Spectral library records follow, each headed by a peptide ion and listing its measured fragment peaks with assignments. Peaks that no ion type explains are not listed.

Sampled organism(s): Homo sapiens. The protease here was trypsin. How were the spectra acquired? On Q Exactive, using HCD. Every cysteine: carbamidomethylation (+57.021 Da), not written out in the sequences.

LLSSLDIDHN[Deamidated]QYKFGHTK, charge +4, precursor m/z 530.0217
[101.071, 108] (immonium Q) / [110.071, 252] (immonium H) / [129.102, 340] (y(1)-H2O) / [130.086, 73] (y(1)-NH3)
[136.075, 73] (immonium Y) / [147.076, 310] (SS-CO internal) / [147.112, 102] (y(1)) / [173.128, 326] (LS-CO internal)
[175.071, 234] (SS internal) / [199.180, 999] (a(2)) / [201.123, 218] (LS internal) / [227.175, 223] (b(2))
[229.118, 106] (LD internal) / [248.160, 161] (y(2)) / [253.092, 146] (DH internal) / [316.150, 91] (SLD internal)
[403.181, 144] (SSLD internal) / [442.239, 117] (y(4)) / [481.202, 98] (DIDH internal) / [562.278, 70] (y(9) 2+)
[589.307, 232] (y(5)) / [621.802, 106] (y(10)-H2O 2+) / [630.808, 300] (y(10) 2+) / [679.312, 65] (y(11)-H2O 2+)
[679.815, 75] (y(11)-H2O 2+ M+1) / [688.320, 174] (y(11) 2+) / [717.400, 94] (y(6)) / [735.852, 73] (y(12)-H2O 2+)
[744.862, 155] (y(12) 2+) / [793.370, 179] (y(13)-H2O 2+) / [802.375, 390] (y(13) 2+) / [849.911, 63] (y(14)-H2O 2+)
[858.917, 210] (y(14) 2+) / [880.464, 104] (y(7)) / [902.434, 121] (y(15) 2+) / [945.951, 86] (y(16) 2+)
[990.513, 68] (y(8)-H2O) / [1008.521, 184] (y(8)) / [1105.541, 80] (y(9)-H2O) / [1123.549, 272] (y(9))
Probability correct: 95%

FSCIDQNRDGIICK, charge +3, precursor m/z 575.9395
[120.081, 999] (immonium F) / [129.102, 100] (y(1)-H2O) / [130.086, 52] (y(1)-NH3) / [133.043, 189] (immonium C(cam))
[147.112, 99] (y(1)) / [207.113, 259] (a(2)) / [235.107, 98] (b(2)) / [246.127, 135] (CI-CO internal)
[248.070, 84] (SC internal) / [274.122, 54] (CI internal) / [289.132, 52] (y(2)-H2O) / [290.117, 35] (y(2)-NH3)
[307.143, 361] (y(2)) / [377.127, 86] (b(3)-H2O) / [395.138, 19] (b(3)) / [420.226, 86] (y(3))
[488.255, 19] (y(8) 2+) / [543.772, 37] (y(9)-NH3 2+) / [552.284, 79] (y(9) 2+) / [590.332, 57] (y(5))
[609.797, 203] (y(10) 2+) / [666.339, 180] (y(11) 2+) / [705.357, 19] (y(6)) / [737.841, 25] (y(12)-NH3 2+)
[746.353, 220] (y(12) 2+) / [780.866, 21] (y(13)-H2O 2+) / [789.869, 220] (y(13) 2+) / [975.503, 28] (y(8))
[1103.559, 22] (y(9)) / [1218.589, 78] (y(10))
Probability correct: 99%

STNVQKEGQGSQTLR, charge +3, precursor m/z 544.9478
[101.071, 154] (immonium Q) / [161.092, 636] (a(2)) / [171.076, 244] (b(2)-H2O) / [175.119, 326] (y(1))
[186.123, 439] (y(3)-H2O 2+) / [189.087, 491] (b(2)) / [214.118, 213] (NV internal) / [216.097, 107] (TN internal)
[228.134, 142] (VQ internal) / [257.160, 78] (QK internal) / [285.119, 168] (b(3)-H2O) / [288.202, 75] (y(2))
[303.129, 188] (b(3)) / [342.177, 75] (NVQ internal) / [374.202, 101] (a(4)) / [386.205, 74] (y(7)-H2O 2+)
[389.250, 236] (y(3)) / [402.197, 95] (b(4)) / [443.222, 70] (TNVQ internal) / [517.307, 248] (y(4))
[552.292, 464] (y(10) 2+) / [604.340, 256] (y(5)) / [607.316, 660] (y(11)-H2O 2+) / [607.810, 828] (y(11)-NH3 2+)
[616.321, 318] (y(11) 2+) / [661.361, 999] (y(6)) / [665.854, 328] (y(12) 2+) / [713.871, 74] (y(13)-H2O 2+)
[714.364, 245] (y(13)-NH3 2+) / [722.876, 688] (y(13) 2+) / [772.393, 62] (y(7)-NH3) / [789.420, 187] (y(7))
[829.415, 111] (y(8)-NH3) / [846.439, 879] (y(8)) / [957.469, 97] (y(9)-H2O) / [958.459, 105] (y(9)-NH3)
[975.483, 975] (y(9)) / [1103.577, 447] (y(10)) / [1231.640, 177] (y(11))
Probability correct: 99%

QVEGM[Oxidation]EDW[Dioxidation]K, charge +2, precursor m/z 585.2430
[101.071, 108] (a(1)) / [102.055, 266] (immonium E) / [129.102, 999] (y(1)-H2O) / [130.086, 412] (y(1)-NH3)
[147.113, 645] (y(1)) / [200.139, 555] (a(2)) / [210.123, 164] (b(2)-H2O) / [211.108, 143] (b(2)-NH3)
[228.133, 120] (b(2)) / [348.155, 247] (y(2)-NH3) / [365.181, 406] (y(2)) / [480.208, 184] (y(3))
[576.237, 360] (p-H2O 2+) / [591.236, 126] (y(4)-H2O) / [609.251, 253] (y(4)) / [749.308, 243] (y(6)-CH4SO)
[813.305, 361] (y(6)) / [878.351, 394] (y(7)-CH4SO) / [924.341, 151] (y(7)-H2O) / [942.348, 345] (y(7))
Probability correct: 90%